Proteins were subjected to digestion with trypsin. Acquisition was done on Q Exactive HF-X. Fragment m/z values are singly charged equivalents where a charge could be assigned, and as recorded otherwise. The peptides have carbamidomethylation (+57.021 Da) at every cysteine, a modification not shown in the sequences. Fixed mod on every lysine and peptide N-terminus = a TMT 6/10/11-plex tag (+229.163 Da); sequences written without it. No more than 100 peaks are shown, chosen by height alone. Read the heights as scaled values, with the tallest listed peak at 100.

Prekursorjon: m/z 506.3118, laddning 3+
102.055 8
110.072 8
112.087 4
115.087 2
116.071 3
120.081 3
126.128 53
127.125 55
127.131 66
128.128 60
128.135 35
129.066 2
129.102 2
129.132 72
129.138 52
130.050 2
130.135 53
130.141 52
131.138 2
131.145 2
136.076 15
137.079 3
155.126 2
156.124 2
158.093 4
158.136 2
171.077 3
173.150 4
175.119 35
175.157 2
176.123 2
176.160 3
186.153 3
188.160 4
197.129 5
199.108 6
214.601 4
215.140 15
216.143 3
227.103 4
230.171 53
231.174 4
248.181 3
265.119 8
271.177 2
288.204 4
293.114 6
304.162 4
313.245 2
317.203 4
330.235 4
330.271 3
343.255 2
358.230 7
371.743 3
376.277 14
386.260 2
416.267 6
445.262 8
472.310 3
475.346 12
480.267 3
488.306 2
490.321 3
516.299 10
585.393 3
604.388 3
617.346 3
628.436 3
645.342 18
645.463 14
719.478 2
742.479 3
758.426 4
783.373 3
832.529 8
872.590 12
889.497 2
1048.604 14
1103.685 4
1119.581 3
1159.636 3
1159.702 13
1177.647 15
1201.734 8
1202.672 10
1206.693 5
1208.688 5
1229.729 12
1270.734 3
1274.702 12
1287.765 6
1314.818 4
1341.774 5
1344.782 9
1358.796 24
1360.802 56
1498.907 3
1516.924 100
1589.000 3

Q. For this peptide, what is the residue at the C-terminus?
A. It is arginine (R).

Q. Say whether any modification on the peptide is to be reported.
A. None to report.

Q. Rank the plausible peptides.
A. QSAELNKLR, probability 0.99

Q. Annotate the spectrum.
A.
mz,ion
1516.924,precursor
129.132,reporter ion
127.131,reporter ion
128.128,reporter ion
127.125,reporter ion
130.135,reporter ion
126.128,reporter ion
230.171,whole tag
130.141,reporter ion
129.138,reporter ion
175.119,y1
128.135,reporter ion
645.342,b4
645.463,y3
1159.702,y8
872.590,y5
1229.729,b7
516.299,b3
102.055,immonium E
445.262,b2
1201.734,a7
358.230,b1
158.093,y1-NH3
758.426,b5
231.174,whole tag M+1
330.235,a1
112.087,immonium R-NH3
288.204,y2
617.346,a4
628.436,y3-NH3
585.393,int. LNK
742.479,y4-NH3
371.743,y4-NH3²⁺
271.177,y2-NH3
131.138,reporter ion
488.306,a3
176.123,y1 M+1
131.145,reporter ion